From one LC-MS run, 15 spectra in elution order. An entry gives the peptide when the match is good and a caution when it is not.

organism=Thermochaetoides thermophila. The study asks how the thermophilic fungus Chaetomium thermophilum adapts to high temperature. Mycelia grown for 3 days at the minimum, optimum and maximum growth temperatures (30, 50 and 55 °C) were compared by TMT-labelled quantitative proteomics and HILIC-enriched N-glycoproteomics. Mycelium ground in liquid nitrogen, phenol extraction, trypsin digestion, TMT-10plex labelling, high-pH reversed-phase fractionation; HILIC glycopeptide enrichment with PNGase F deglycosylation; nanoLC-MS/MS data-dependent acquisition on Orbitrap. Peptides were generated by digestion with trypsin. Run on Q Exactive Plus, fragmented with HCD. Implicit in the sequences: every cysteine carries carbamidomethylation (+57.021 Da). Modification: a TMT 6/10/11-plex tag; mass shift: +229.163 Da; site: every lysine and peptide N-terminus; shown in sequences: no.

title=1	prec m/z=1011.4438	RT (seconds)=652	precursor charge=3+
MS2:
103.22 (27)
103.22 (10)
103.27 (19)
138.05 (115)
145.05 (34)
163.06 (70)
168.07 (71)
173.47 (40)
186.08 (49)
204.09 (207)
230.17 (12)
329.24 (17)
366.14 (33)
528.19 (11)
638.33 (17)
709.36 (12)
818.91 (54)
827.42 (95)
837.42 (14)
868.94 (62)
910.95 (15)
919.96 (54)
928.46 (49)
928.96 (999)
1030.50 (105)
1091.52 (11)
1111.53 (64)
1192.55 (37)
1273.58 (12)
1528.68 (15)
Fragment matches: 138.05 HexNAc fragment, 168.07 HexNAc-2H2O, 186.08 HexNAc-H2O, 204.09 HexNAc, 230.17 whole tag, 329.24 b1, 366.14 HexHexNAc, 528.19 Hex2HexNAc, 638.33 y6, 709.36 y7, 827.42 Y0++, 837.42 y8, 928.46 b7-NH3, 928.96 Y1++, 1030.50 Y2++, 1111.53 Y3++, 1192.55 Y4++, 1273.58 Y5++
Call: VAN[Glycan:HexNAc2Hex6]SSEQAGSYVGR
Certainty: 90%
Mods: an N-glycan of composition HexNAc2Hex6 on N3
Calculated monoisotopic mass: 3031.3078 Da
Precursor neutral mass: 3031.310 Da

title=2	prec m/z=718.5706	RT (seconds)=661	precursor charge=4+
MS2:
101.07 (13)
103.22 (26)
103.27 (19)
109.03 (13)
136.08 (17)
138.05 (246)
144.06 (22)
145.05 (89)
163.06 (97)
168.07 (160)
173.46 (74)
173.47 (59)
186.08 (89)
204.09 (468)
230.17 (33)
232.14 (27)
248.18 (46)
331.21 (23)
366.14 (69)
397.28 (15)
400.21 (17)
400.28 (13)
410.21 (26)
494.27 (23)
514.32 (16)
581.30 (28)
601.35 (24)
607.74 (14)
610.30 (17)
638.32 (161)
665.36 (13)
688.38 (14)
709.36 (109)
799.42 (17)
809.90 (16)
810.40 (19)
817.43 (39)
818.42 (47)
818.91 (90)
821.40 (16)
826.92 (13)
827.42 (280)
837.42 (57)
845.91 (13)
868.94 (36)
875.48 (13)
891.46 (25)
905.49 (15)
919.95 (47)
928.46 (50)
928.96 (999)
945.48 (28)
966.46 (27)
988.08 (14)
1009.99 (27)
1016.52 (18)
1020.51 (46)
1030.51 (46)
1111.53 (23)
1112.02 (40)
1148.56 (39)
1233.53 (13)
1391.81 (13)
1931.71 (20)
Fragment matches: 101.07 immonium Q, 136.08 immonium Y, 138.05 HexNAc fragment, 144.06 HexNAc fragment, 168.07 HexNAc-2H2O, 186.08 HexNAc-H2O, 204.09 HexNAc, 230.17 whole tag, 232.14 y2, 331.21 y3, 366.14 HexHexNAc, 400.28 b2, 410.21 y8-H2O++, 494.27 y4, 514.32 b3, 581.30 y5, 601.35 b4, 638.32 y6, 688.38 b5, 709.36 y7, 799.42 b6-H2O, 817.43 b6, 827.42 Y0++, 837.42 y8, 928.46 b7-NH3, 928.96 Y1++, 945.48 b7, 966.46 y9, 1016.52 b8, 1111.53 Y3++, 1112.02 Y3++ isotope
Call: VAN[Glycan:HexNAc2Hex5]SSEQAGSYVGR picked at isotope +1
Certainty: 90%
Mods: an N-glycan of composition HexNAc2Hex5 on N3
Calculated monoisotopic mass: 2869.2550 Da
Precursor neutral mass: 2870.253 Da (M+1 peak)

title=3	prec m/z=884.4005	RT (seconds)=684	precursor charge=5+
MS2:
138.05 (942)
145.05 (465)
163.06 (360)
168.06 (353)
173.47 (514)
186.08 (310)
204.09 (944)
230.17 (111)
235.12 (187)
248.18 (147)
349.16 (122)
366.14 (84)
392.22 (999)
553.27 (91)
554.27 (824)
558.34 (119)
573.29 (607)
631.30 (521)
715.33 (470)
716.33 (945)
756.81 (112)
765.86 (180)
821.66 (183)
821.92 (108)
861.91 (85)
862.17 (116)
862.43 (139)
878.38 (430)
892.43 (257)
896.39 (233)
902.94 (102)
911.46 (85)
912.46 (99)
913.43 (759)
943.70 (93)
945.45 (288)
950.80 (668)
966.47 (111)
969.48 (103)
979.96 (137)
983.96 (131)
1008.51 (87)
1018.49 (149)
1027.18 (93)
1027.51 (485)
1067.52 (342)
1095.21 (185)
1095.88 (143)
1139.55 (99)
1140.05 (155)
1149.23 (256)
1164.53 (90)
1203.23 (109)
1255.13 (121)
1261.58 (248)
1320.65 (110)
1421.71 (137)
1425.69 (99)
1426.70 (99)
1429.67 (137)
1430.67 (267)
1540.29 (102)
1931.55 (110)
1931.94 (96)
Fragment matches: 138.05 HexNAc fragment, 168.06 HexNAc-2H2O, 186.08 HexNAc-H2O, 204.09 HexNAc, 230.17 whole tag, 235.12 int(PH), 349.16 int(PHN), 366.14 HexHexNAc, 573.29 y4, 631.30 y10++, 715.33 y12++, 765.86 y13++, 892.43 y16++, 896.39 y7-NH3, 913.43 y7, 950.80 Y1+++, 1018.49 Y2+++, 1164.53 y9, 1261.58 y10, 1425.69 Y1++, 1429.67 y12
Call: GNFTNTPGVTPAPHNPQDHFNR with an N-glycan of about 1769 Da, composition not settled, taking the precursor as the M+2 isotope peak
Certainty: 90%
Precursor neutral mass: 4416.966 Da

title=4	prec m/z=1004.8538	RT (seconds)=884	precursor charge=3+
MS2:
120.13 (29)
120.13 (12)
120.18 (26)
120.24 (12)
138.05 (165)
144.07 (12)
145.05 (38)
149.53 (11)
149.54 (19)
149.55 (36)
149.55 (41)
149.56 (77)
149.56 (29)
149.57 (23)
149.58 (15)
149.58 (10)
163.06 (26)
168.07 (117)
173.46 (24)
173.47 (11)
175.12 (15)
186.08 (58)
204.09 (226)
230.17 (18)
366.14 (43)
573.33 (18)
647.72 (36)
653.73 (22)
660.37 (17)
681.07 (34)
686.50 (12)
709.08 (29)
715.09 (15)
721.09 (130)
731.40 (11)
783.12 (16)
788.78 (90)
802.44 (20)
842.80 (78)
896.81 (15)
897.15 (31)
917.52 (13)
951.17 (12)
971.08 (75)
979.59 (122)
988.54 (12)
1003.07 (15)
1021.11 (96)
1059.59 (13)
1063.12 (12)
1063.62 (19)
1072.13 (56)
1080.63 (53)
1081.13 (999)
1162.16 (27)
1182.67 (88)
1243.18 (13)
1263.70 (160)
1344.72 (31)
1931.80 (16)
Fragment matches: 138.05 HexNAc fragment, 144.07 HexNAc fragment, 168.07 HexNAc-2H2O, 175.12 y1, 186.08 HexNAc-H2O, 204.09 HexNAc, 230.17 whole tag, 366.14 HexHexNAc, 573.33 y5, 660.37 y6, 686.50 b2, 721.09 Y1+++, 731.40 y7, 788.78 Y2+++, 802.44 y8, 842.80 Y3+++, 896.81 Y4+++, 897.15 Y4+++ isotope, 979.59 Y0++, 988.54 y10, 1059.59 y11, 1081.13 Y1++, 1182.67 Y2++, 1263.70 Y3++, 1344.72 Y4++
Call: VKVN[Glycan:HexNAc2Hex4]ASVAASPTSLR
Certainty: 90%
Mods: an N-glycan of composition HexNAc2Hex4 on N4
Calculated monoisotopic mass: 3011.5426 Da
Precursor neutral mass: 3011.540 Da

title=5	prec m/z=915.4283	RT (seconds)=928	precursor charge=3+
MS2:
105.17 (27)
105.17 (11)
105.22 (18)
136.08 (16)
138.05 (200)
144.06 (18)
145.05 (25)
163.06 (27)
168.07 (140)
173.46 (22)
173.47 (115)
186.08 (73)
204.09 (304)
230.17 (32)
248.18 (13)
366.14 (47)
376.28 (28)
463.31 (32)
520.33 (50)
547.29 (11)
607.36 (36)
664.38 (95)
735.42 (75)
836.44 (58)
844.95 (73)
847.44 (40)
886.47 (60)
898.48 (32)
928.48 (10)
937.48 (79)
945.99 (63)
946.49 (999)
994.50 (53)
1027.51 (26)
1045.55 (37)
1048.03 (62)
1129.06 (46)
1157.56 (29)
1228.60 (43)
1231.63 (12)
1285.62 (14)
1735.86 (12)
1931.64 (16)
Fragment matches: 136.08 immonium Y, 138.05 HexNAc fragment, 144.06 HexNAc fragment, 168.07 HexNAc-2H2O, 186.08 HexNAc-H2O, 204.09 HexNAc, 230.17 whole tag, 366.14 HexHexNAc, 376.28 y1, 463.31 y2, 520.33 y3, 607.36 y4, 664.38 y5, 735.42 y6, 844.95 Y0++, 898.48 y7, 946.49 Y1++, 1045.55 y8, 1048.03 Y2++, 1129.06 Y3++
Call: N[Glycan:HexNAc2Hex4]NSVFYAGSGSK picked at isotope +1
Certainty: 90%
Mods: an N-glycan of composition HexNAc2Hex4 on N1
Calculated monoisotopic mass: 2742.2636 Da
Precursor neutral mass: 2743.263 Da (M+1 peak)

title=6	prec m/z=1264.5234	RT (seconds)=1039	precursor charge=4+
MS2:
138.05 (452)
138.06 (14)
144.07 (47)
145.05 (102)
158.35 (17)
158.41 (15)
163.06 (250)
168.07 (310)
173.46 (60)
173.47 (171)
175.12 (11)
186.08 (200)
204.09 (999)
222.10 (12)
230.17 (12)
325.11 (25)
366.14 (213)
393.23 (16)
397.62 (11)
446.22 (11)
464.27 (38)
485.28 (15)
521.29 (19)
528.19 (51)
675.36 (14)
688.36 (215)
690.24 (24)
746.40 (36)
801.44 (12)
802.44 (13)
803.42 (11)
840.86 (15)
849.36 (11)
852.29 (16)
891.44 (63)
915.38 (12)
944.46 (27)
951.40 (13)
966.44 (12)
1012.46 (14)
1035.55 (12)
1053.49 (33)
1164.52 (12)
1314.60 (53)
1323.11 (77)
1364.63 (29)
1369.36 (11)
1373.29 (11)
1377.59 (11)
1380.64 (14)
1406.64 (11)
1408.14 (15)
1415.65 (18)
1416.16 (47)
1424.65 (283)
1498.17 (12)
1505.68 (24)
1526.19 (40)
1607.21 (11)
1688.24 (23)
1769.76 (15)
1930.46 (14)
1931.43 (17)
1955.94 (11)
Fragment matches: 138.05 HexNAc fragment, 144.07 HexNAc fragment, 168.07 HexNAc-2H2O, 175.12 y1, 186.08 HexNAc-H2O, 204.09 HexNAc, 230.17 whole tag, 366.14 HexHexNAc, 393.23 b1, 464.27 b2, 485.28 y4, 521.29 b3, 528.19 Hex2HexNAc, 675.36 b5, 746.40 b6, 803.42 b7, 1164.52 b10, 1323.11 Y1++, 1424.65 Y2++, 1505.68 Y3++
Call: YAGPGAGNCSTCANSFIPVNR, glycosylated (about 2612 Da of glycan, composition uncertain), taking the precursor as the M+1 isotope peak
Certainty: 90%
Precursor neutral mass: 5054.064 Da

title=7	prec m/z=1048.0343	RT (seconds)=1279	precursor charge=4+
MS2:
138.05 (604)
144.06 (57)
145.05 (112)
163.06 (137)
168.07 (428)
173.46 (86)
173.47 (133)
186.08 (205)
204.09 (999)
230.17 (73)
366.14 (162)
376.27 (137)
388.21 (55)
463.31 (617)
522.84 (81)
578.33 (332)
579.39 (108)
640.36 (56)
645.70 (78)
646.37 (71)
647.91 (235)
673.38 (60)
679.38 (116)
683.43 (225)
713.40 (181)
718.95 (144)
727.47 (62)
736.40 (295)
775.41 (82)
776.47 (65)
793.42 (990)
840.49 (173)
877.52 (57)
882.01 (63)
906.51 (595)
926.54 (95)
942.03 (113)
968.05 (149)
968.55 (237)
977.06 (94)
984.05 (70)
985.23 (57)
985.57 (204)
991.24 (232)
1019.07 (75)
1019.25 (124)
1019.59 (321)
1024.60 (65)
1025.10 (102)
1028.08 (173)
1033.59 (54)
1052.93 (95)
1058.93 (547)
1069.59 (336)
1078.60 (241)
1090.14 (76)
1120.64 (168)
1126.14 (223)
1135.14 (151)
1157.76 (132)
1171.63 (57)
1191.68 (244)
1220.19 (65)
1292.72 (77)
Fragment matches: no assignments
Call: not identified
Precursor neutral mass: 4188.108 Da

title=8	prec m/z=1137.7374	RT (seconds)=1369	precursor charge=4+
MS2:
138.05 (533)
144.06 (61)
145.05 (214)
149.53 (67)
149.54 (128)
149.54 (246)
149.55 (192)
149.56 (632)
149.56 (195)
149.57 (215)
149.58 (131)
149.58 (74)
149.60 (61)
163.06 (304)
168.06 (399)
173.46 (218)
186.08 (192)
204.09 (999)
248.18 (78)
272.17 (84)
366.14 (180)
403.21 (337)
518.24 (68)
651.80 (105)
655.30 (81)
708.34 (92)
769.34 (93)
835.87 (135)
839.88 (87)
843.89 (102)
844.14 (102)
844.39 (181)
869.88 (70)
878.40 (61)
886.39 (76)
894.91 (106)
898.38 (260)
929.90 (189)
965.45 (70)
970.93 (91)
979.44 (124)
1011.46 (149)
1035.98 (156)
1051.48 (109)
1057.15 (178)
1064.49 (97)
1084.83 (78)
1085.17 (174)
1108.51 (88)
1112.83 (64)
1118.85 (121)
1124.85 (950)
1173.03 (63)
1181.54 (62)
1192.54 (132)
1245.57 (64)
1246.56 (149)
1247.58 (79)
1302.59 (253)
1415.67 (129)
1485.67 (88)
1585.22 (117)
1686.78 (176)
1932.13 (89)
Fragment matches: 138.05 HexNAc fragment, 144.06 HexNAc fragment, 168.06 HexNAc-2H2O, 186.08 HexNAc-H2O, 204.09 HexNAc, 272.17 y2, 366.14 HexHexNAc, 403.21 y3, 518.24 y4, 651.80 y11++, 655.30 y5, 708.34 y12++, 769.34 y6, 843.89 Y1++++, 844.14 Y1++++ isotope, 844.39 Y1++++ 2nd isotope, 898.38 y7, 1011.46 y8, 1057.15 Y0+++, 1124.85 Y1+++, 1192.54 b20-NH3++, 1245.57 y10, 1246.56 Y3+++, 1302.59 y11, 1415.67 y12, 1585.22 Y0++, 1686.78 Y1++
Call: YRNEAASGCN[Glycan:HexNAc2Hex6]DTSVLGSFIENHDMPR
Certainty: 90%
Mods: an N-glycan of composition HexNAc2Hex6 on N10
Calculated monoisotopic mass: 4546.9313 Da
Precursor neutral mass: 4546.920 Da

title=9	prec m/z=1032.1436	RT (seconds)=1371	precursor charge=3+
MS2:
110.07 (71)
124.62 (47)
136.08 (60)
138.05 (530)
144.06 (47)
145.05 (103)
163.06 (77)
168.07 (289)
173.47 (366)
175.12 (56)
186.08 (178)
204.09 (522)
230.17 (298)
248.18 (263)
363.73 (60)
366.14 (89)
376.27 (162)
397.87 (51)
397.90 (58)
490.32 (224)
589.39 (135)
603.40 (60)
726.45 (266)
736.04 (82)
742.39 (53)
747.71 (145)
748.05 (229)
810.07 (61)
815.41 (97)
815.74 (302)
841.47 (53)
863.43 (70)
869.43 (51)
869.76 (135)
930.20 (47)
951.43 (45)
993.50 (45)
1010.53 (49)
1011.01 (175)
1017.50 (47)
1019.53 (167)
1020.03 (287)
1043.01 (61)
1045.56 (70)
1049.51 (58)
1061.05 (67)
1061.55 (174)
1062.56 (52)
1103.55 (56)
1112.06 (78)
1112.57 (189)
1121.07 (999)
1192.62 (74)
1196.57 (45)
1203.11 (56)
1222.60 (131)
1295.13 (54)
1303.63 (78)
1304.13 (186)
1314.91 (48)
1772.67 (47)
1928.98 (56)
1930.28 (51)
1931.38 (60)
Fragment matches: 110.07 immonium H, 138.05 HexNAc fragment, 144.06 HexNAc fragment, 168.07 HexNAc-2H2O, 186.08 HexNAc-H2O, 204.09 HexNAc, 230.17 whole tag, 363.73 y4++, 366.14 HexHexNAc, 376.27 y1, 490.32 y2, 589.39 y3, 726.45 y4, 747.71 Y1+++, 748.05 Y1+++ isotope, 815.41 Y2+++, 815.74 Y2+++ isotope, 841.47 y5, 869.43 Y3+++, 869.76 Y3+++ isotope, 993.50 b7, 1019.53 Y0++, 1020.03 Y0++ isotope, 1045.56 y7, 1121.07 Y1++, 1192.62 y8, 1222.60 Y2++, 1303.63 Y3++, 1304.13 Y3++ isotope
Call: N[Glycan:HexNAc2Hex4]GTSAWFGFDHVNK picked at isotope +2
Certainty: 90%
Mods: an N-glycan of composition HexNAc2Hex4 on N1
Calculated monoisotopic mass: 3091.4174 Da
Precursor neutral mass: 3093.409 Da (M+2 peak)

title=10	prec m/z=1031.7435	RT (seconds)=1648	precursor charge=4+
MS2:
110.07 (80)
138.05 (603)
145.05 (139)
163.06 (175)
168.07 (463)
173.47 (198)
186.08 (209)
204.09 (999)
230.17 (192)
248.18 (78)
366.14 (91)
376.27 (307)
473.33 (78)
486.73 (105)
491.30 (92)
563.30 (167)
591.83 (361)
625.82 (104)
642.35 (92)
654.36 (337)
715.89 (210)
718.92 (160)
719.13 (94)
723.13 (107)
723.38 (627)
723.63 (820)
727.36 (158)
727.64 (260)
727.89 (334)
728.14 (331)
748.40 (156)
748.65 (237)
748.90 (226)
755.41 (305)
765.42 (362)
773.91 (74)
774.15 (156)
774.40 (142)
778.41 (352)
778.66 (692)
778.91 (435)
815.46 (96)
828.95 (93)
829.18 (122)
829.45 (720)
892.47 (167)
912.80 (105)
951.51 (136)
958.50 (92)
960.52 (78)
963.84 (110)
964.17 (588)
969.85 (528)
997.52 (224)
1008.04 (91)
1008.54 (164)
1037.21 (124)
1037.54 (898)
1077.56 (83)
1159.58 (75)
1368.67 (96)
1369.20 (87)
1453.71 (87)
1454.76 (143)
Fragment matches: 110.07 immonium H, 138.05 HexNAc fragment, 168.07 HexNAc-2H2O, 186.08 HexNAc-H2O, 204.09 HexNAc, 230.17 whole tag, 366.14 HexHexNAc, 376.27 y1, 491.30 y2, 563.30 b3, 591.83 b6++, 625.82 y8++, 642.35 b7++, 654.36 y3, 715.89 b8++, 727.64 Y0++++, 727.89 Y0++++ isotope, 728.14 Y0++++ 2nd isotope, 755.41 y4, 765.42 b9++, 778.41 Y1++++, 778.66 Y1++++ isotope, 778.91 Y1++++ 2nd isotope, 829.18 Y2++++, 829.45 b10++, 892.47 y5, 951.51 b12++, 969.85 Y0+++, 1008.54 b13++, 1037.54 Y1+++
Call: FADKFDTFVQPFN[Glycan:HexNAc2Hex5]HTYDK
Certainty: 90%
Mods: an N-glycan of composition HexNAc2Hex5 on N13
Calculated monoisotopic mass: 4122.9440 Da
Precursor neutral mass: 4122.945 Da

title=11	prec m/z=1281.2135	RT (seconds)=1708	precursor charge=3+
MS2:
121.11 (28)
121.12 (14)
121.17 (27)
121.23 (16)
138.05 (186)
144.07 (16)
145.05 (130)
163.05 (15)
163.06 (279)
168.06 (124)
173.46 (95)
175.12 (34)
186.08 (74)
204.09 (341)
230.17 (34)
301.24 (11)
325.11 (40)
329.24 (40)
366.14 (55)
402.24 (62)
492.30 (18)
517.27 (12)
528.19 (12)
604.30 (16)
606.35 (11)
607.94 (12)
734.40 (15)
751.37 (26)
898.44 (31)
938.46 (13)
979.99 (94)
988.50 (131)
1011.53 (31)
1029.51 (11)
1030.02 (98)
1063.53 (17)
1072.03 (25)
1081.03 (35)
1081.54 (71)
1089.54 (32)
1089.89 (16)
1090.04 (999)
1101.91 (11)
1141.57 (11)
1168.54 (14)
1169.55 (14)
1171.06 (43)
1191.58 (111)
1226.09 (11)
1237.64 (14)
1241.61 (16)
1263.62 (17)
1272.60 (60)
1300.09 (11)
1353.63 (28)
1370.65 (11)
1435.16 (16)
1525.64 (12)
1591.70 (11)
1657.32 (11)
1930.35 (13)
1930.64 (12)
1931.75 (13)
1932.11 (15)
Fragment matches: 138.05 HexNAc fragment, 144.07 HexNAc fragment, 168.06 HexNAc-2H2O, 175.12 y1, 186.08 HexNAc-H2O, 204.09 HexNAc, 230.17 whole tag, 301.24 a1, 329.24 b1, 366.14 HexHexNAc, 402.24 y3, 492.30 b2, 517.27 y4, 528.19 Hex2HexNAc, 604.30 y5, 606.35 b3, 751.37 y6, 898.44 y7, 988.50 Y0++, 1011.53 y8, 1090.04 Y1++, 1191.58 Y2++, 1241.61 y10, 1272.60 Y3++, 1353.63 y11-NH3, 1370.65 y11
Call: VYN[Glycan:HexNAc2Hex9]ETELFFSDNLR picked at isotope +1
Certainty: 90%
Mods: an N-glycan of composition HexNAc2Hex9 on N3
Calculated monoisotopic mass: 3839.6232 Da
Precursor neutral mass: 3840.619 Da (M+1 peak)

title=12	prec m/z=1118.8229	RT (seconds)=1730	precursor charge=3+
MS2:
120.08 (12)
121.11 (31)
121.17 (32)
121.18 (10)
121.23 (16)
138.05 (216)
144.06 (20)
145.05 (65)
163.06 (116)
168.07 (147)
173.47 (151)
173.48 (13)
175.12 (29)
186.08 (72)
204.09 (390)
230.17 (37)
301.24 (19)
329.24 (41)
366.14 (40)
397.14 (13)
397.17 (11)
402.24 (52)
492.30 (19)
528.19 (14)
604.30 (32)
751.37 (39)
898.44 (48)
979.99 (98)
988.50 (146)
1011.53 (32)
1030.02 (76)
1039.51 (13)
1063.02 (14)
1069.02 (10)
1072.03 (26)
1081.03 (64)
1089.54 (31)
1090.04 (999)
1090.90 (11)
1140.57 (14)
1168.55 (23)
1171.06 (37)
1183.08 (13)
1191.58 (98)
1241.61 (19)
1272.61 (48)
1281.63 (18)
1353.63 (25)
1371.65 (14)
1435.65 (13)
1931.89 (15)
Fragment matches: 120.08 immonium F, 138.05 HexNAc fragment, 144.06 HexNAc fragment, 168.07 HexNAc-2H2O, 175.12 y1, 186.08 HexNAc-H2O, 204.09 HexNAc, 230.17 whole tag, 301.24 a1, 329.24 b1, 366.14 HexHexNAc, 402.24 y3, 492.30 b2, 528.19 Hex2HexNAc, 604.30 y5, 751.37 y6, 898.44 y7, 988.50 Y0++, 1011.53 y8, 1090.04 Y1++, 1140.57 y9, 1191.58 Y2++, 1241.61 y10, 1272.61 Y3++, 1353.63 y11-NH3
Call: VYN[Glycan:HexNAc2Hex6]ETELFFSDNLR
Certainty: 90%
Mods: an N-glycan of composition HexNAc2Hex6 on N3
Calculated monoisotopic mass: 3353.4647 Da
Precursor neutral mass: 3353.447 Da

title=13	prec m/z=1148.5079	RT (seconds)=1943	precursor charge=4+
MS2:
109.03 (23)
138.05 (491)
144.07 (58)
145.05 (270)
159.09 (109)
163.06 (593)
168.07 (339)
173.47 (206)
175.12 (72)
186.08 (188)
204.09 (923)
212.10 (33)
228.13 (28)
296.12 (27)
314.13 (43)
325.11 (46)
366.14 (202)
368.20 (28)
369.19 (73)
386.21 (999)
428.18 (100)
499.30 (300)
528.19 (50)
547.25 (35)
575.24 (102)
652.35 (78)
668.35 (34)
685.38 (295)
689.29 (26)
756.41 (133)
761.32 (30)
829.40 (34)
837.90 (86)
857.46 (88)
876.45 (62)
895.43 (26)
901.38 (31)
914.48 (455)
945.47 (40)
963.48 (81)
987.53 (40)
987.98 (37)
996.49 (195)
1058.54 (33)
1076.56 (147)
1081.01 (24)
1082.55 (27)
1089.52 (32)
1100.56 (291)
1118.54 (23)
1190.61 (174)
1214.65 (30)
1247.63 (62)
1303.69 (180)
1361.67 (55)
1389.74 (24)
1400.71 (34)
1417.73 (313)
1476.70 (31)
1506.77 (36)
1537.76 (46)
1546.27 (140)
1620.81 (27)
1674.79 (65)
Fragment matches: no assignments
Call: not identified
Precursor neutral mass: 4590.002 Da

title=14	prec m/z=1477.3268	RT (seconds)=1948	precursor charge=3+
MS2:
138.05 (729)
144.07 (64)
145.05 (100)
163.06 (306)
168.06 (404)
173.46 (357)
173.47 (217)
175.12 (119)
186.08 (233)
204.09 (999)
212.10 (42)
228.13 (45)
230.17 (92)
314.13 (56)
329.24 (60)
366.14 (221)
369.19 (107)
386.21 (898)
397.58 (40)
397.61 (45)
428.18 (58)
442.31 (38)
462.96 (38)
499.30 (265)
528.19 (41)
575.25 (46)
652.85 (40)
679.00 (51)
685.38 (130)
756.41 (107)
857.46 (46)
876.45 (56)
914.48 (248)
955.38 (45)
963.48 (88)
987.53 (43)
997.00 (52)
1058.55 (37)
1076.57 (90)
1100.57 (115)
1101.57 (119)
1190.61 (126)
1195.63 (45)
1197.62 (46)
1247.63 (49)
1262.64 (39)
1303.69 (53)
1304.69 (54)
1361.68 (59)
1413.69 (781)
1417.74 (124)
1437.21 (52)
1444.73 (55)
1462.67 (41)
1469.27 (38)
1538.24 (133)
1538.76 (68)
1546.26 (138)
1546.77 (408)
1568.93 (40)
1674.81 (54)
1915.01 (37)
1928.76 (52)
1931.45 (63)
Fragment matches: 138.05 HexNAc fragment, 144.07 HexNAc fragment, 168.06 HexNAc-2H2O, 175.12 y1, 186.08 HexNAc-H2O, 204.09 HexNAc, 212.10 int(NP), 228.13 int(IN), 230.17 whole tag, 314.13 int(PTD), 329.24 b1, 366.14 HexHexNAc, 369.19 y3-NH3, 386.21 y3, 428.18 int(NPTD), 499.30 y4, 528.19 Hex2HexNAc, 575.25 int(PTDNF), 685.38 y5, 756.41 y6, 857.46 y7, 914.48 y8, 963.48 Y0+++, 987.53 b7, 1100.57 y9, 1101.57 y9 isotope, 1197.62 b9-NH3, 1247.63 y10, 1361.68 y11, 1444.73 Y0++, 1546.26 Y1++, 1546.77 Y1++ isotope, 1674.81 y14
Call: VN[Glycan:HexNAc2Hex7]ETSINLNPTDNFWGTAWIPNR picked at isotope +1
Certainty: 90%
Mods: an N-glycan of composition HexNAc2Hex7 on N2
Calculated monoisotopic mass: 4427.9741 Da
Precursor neutral mass: 4428.959 Da (M+1 peak)

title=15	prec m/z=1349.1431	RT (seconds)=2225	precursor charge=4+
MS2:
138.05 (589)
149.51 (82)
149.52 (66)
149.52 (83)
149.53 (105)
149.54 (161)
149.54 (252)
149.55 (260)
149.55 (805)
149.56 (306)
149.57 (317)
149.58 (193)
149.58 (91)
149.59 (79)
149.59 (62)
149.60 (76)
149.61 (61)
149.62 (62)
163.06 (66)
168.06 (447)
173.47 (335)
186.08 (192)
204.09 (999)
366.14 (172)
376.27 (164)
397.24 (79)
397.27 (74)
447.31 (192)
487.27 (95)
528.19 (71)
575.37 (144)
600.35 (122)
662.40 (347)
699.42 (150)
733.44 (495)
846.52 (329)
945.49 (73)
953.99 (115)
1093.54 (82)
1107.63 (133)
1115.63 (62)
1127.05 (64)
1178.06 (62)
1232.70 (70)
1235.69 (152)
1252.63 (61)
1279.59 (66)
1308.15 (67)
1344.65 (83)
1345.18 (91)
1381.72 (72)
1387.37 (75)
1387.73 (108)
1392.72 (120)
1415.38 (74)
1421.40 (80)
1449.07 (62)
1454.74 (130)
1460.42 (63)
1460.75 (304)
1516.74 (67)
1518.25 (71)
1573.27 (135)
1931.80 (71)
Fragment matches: 138.05 HexNAc fragment, 168.06 HexNAc-2H2O, 186.08 HexNAc-H2O, 204.09 HexNAc, 366.14 HexHexNAc, 376.27 y1, 447.31 y2, 487.27 b3, 528.19 Hex2HexNAc, 575.37 y3, 600.35 b4, 662.40 y4, 699.42 b5, 733.44 y5, 846.52 y6, 953.99 b16++, 1107.63 y8, 1115.63 b9-H2O, 1127.05 b19-H2O++, 1178.06 b20-NH3++, 1232.70 b10, 1235.69 y9, 1392.72 Y0+++, 1460.42 Y1+++, 1460.75 Y1+++ isotope
Call: DAALVFTSVVDSFSHTYNSTLQTNIQNFIASQAK carrying about 1216 Da of N-glycan of unsettled composition, taking the precursor as the M+1 isotope peak
Certainty: 90%
Precursor neutral mass: 5392.543 Da